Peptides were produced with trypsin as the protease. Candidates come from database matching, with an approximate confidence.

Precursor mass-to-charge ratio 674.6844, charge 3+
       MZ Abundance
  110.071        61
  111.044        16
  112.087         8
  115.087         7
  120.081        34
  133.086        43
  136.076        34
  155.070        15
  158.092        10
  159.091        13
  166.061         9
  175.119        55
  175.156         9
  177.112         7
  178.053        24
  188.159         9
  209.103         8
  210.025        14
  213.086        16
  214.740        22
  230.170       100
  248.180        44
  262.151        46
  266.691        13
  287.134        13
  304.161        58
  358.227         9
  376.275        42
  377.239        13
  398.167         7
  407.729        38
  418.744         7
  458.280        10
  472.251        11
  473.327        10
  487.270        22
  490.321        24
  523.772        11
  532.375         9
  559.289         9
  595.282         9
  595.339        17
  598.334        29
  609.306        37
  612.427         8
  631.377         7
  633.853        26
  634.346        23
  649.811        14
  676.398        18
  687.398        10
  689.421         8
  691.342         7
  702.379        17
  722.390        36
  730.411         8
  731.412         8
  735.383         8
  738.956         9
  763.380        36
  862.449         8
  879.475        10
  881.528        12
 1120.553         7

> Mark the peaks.
230.170 whole tag
304.161 y2
175.119 y1
407.729 y7++
120.081 F immonium
490.321 b2
676.398 b3
159.091 W immonium
287.134 y2-NH3
377.239 b1
472.251 y4
158.092 y1-NH3
112.087 R-NH3 immonium

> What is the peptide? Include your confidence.
1. (tmt)-FLWIGC(cam)SDSRVPAER (99%)

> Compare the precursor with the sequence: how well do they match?
Expected m/z 674.6858; deviation -2.1 ppm.

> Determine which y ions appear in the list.
y1, y2, y4 and y7.

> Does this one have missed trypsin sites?
1 missed: after R10.